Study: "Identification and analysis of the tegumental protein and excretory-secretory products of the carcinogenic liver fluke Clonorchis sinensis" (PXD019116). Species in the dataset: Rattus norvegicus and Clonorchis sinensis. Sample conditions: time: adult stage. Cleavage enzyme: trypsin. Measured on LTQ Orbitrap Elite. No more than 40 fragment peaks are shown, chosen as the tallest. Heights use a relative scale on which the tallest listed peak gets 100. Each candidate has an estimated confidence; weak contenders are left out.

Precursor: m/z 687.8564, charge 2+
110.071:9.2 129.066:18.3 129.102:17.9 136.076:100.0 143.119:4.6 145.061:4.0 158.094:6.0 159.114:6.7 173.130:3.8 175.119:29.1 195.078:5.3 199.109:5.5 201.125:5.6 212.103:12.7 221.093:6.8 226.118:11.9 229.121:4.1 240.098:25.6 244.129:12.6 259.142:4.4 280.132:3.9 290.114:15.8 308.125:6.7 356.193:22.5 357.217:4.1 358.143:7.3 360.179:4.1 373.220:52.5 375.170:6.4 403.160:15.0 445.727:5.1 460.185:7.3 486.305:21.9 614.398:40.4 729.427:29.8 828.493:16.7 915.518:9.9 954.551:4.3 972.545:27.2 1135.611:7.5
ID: [Gln->pyro-Glu]-QQYGSVDKLPTR
Confidence in the match: high
Other candidates: none found
Modifications: cyclisation to pyroglutamate on the N-terminus; Formula: C60H95N17O20; Calculated monoisotopic mass: 1373.6939 Da; Mass error: +3.1 ppm; Intensity explained: 81%; Organism: Clonorchis sinensis
Fragment assignments:
110.071:9.2(n/a) 129.066:18.3(n/a) 129.102:17.9(n/a) 136.076:100.0(immonium Y) 143.119:4.6(n/a) 145.061:4.0(internal GS) 158.094:6.0(y1-NH3) 159.114:6.7(n/a) 173.130:3.8(n/a) 175.119:29.1(y1) 195.078:5.3(n/a) 199.109:5.5(internal PT) 201.125:5.6(n/a) 212.103:12.7(a2) 221.093:6.8(internal YG) 226.118:11.9(n/a) 229.121:4.1(n/a) 240.098:25.6(b2) 244.129:12.6(internal DK) 259.142:4.4(y2-NH3) 280.132:3.9(n/a) 290.114:15.8(internal YGS-H2O) 308.125:6.7(internal YGS) 356.193:22.5(y3-NH3) 357.217:4.1(n/a) 358.143:7.3(n/a) 360.179:4.1(n/a) 373.220:52.5(y3) 375.170:6.4(a3) 403.160:15.0(b3) 445.727:5.1(n/a) 460.185:7.3(b4) 486.305:21.9(y4) 614.398:40.4(y5) 729.427:29.8(y6) 828.493:16.7(y7) 915.518:9.9(y8) 954.551:4.3(n/a) 972.545:27.2(y9) 1135.611:7.5(y10)